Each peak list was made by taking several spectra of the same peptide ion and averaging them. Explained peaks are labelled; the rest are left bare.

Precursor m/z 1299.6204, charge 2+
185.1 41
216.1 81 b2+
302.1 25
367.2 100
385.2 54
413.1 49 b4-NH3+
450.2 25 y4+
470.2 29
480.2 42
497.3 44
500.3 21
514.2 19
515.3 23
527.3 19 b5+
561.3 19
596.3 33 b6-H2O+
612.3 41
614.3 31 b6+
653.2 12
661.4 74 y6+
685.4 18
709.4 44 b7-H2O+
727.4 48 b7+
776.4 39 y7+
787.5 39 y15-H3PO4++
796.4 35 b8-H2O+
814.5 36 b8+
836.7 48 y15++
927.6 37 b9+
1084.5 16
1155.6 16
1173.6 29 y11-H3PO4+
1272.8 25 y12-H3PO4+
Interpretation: TNVDPSISIPGFVSS(ph)QIDNPTTTK
Certainty: 60%
Not ruled out: TNVDPSISIPGFVS(ph)SQIDNPTTTK, probability 40%
Same sequence; the site is what is uncertain.

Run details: In terms of species, the sample is from Zea mays. Precursors were fragmented using HCD. MS2 resolution: low (0.5 m/z tolerance).